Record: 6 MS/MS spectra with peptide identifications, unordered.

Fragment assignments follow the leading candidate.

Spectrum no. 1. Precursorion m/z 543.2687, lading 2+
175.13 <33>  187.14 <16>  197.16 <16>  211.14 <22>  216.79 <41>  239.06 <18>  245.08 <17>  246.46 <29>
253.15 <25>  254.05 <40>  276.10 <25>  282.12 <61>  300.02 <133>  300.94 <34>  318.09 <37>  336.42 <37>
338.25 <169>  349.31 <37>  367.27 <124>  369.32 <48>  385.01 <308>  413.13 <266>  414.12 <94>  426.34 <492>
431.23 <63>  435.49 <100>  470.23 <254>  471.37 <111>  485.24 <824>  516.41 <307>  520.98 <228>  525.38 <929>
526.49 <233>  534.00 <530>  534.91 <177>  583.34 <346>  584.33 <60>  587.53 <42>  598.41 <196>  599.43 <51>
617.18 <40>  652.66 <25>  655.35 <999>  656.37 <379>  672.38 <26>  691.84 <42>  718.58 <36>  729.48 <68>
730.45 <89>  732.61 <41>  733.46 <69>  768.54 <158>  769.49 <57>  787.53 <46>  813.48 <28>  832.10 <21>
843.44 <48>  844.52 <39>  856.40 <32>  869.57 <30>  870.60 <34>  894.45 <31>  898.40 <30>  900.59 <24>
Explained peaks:
- 175.13: y1 +R
- 338.25: y2 +Y
- 485.24: y3 +M[Oxidation]
- 598.41: y4 +I
- 655.35: y5 +G
- 768.54: y6 +L
- 385.01: y6++
- 869.57: y7 +T
- 435.49: y7++
- 318.09: b3 +EST
- 431.23: b4 +L
- 470.23: b5-H2O
- 583.34: b6-H2O
- 730.45: b7-H2O
- 300.02: y4++ or b3-H2O
- 534.00: precursor-H2O++
- 584.33: b6-H2O isotope
- 599.43: y4 isotope
- 656.37: y5 isotope
- 769.49: y6 isotope
Possible sequences: {"ESTLGIM[Oxidation]YR": 0.99}
PTMs: oxidation on M7 | Calculated monoisotopic mass: 1084.5223 Da | Protein's organism: Homo sapiens | Stretches of unproven order: E1-S2

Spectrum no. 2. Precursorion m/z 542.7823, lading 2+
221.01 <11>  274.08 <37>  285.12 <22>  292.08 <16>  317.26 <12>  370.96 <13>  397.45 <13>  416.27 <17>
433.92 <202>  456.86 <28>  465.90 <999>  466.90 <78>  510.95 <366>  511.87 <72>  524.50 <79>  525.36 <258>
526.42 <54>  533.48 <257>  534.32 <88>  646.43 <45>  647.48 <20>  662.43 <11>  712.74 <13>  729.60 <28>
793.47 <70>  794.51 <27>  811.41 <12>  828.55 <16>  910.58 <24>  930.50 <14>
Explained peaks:
- 533.48: y5
- 646.43: y6 +L
- 465.90: y8++ +HM[Oxidation]
- 811.41: b8
- 910.58: b9 +V
- 456.86: y8-H2O++
- 647.48: y6 isotope
Possible sequences: {"GPHM[Oxidation]LSTAVR": 0.99}
PTMs: oxidation on M4 | Calculated monoisotopic mass: 1083.5495 Da | Protein's organism: Homo sapiens | Stretches of unproven order: G1-P2, H3-M4, S6-A8

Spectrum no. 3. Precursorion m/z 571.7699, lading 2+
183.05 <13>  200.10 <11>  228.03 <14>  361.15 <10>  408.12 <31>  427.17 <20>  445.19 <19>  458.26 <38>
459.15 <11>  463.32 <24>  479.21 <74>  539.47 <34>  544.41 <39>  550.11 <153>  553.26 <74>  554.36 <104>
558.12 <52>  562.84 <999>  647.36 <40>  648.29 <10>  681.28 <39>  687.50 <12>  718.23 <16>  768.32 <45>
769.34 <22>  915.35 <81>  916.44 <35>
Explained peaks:
- 408.12: y3 +M[Oxidation]NK
- 479.21: y4 +A
- 550.11: y5 +A
- 681.28: y6 +M
- 768.32: y7 +S
- 915.35: y8 +F
- 458.26: y8++
- 445.19: b4-NH3
- 647.36: b6-NH3
- 718.23: b7-NH3
- 200.10: a2
- 562.84: precursor-H2O++
- 648.29: b6-NH3 isotope
- 769.34: y7 isotope
- 916.44: y8 isotope
Possible sequences: {"QVFSMAAM[Oxidation]NK": 0.99}
PTMs: oxidation on M8 | Calculated monoisotopic mass: 1141.5260 Da | Protein's organism: Homo sapiens | Stretches of unproven order: Q1-V2, M8-K10

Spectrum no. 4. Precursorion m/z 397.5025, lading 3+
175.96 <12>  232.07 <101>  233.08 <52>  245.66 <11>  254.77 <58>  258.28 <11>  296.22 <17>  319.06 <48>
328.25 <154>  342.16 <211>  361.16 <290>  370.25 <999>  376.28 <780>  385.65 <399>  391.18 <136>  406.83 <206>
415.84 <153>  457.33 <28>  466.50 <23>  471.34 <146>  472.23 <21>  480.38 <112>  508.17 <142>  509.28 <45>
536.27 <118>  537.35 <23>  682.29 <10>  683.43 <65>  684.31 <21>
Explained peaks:
- 232.07: y2 +GR
- 361.16: y3 +E
- 508.17: y4 +M[Oxidation]
- 254.77: y4++
- 328.25: y5++ +M[Oxidation]
- 385.65: y6++ +D
- 536.27: b4
- 683.43: b5 +M[Oxidation]
- 342.16: b5++
- 415.84: b6++ +M[Oxidation]
- 480.38: b7++ +E
- 319.06: y5-H2O++
- 406.83: b6-H2O++
- 471.34: b7-H2O++
- 509.28: y4 isotope
- 537.35: b4 isotope
- 684.31: b5 isotope
Possible sequences: {"RTYDM[Oxidation]M[Oxidation]EGR": 0.99}
PTMs: oxidation on M5 and oxidation on M6 | Calculated monoisotopic mass: 1189.4856 Da | Protein's organism: Homo sapiens | Stretches of unproven order: R1-Y3, G8-R9

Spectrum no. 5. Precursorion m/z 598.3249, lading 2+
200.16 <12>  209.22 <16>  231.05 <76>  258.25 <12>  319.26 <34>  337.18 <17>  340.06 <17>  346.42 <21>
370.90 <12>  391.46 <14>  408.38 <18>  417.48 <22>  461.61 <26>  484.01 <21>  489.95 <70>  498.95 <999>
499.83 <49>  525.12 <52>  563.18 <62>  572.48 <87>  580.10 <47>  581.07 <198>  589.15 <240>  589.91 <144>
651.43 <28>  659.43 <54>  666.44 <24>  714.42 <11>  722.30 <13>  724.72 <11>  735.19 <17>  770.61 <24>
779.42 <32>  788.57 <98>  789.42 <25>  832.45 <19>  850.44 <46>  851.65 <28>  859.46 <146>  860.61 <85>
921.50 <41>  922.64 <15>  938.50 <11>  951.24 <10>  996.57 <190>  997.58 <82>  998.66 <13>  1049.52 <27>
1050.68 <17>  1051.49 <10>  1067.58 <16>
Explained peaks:
- 346.42: y3 +AQK
- 659.43: y6 +ELA
- 788.57: y7 +E
- 859.46: y8 +A
- 996.57: y9 +H
- 498.95: y9++
- 666.44: b6
- 779.42: b7 +L
- 850.44: b8 +A
- 921.50: b9 +A
- 1049.52: b10 +Q
- 489.95: y9-H2O++
- 319.26: b3-H2O
- 589.15: precursor-H2O++
- 789.42: y7 isotope
- 860.61: y8 isotope
- 922.64: b9 isotope
- 997.58: y9 isotope
- 1050.68: b10 isotope
Possible sequences: {"AKHAEELAAQK": 0.99}
PTMs: none | Calculated monoisotopic mass: 1194.6357 Da | Protein's organism: Homo sapiens | Stretches of unproven order: A1-K2

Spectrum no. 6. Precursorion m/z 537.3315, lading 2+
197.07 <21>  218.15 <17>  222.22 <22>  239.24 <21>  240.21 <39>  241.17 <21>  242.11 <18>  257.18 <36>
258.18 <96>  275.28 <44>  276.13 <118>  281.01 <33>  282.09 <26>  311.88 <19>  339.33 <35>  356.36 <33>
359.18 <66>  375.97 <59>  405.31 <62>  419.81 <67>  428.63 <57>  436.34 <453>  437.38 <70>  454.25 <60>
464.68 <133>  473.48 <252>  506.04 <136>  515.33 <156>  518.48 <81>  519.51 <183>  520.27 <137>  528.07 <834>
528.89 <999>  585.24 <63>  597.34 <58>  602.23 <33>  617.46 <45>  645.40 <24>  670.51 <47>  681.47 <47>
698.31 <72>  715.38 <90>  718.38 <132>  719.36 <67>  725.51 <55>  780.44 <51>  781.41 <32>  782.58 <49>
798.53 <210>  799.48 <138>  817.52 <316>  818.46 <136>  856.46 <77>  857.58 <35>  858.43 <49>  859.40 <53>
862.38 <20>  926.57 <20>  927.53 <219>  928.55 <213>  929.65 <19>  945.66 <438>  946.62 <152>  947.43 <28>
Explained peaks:
- 276.13: y2 +EK
- 405.31: y3 +E
- 518.48: y4 +L
- 617.46: y5 +V
- 718.38: y6 +T
- 817.52: y7 +V
- 945.66: y8 +K
- 473.48: y8++
- 257.18: b2 +KK
- 356.36: b3 +V
- 798.53: b7
- 927.53: b8 +E
- 258.18: y2-H2O
- 239.24: b2-H2O
- 240.21: b2-NH3
- 339.33: b3-NH3
- 780.44: b7-H2O
- 528.07: precursor-H2O++
- 719.36: y6 isotope
- 818.46: y7 isotope
- 946.62: y8 isotope
Possible sequences: {"KKVTVLEEK": 0.99}
PTMs: none | Calculated monoisotopic mass: 1072.6492 Da | Protein's organism: Homo sapiens | Stretches of unproven order: none

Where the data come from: organism=Homo sapiens. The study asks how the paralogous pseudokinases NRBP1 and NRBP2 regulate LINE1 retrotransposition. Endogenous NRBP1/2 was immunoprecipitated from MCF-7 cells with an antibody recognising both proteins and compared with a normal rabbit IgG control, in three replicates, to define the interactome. Cleavage enzyme: trypsin. Fragment tolerance: 0.5 m/z.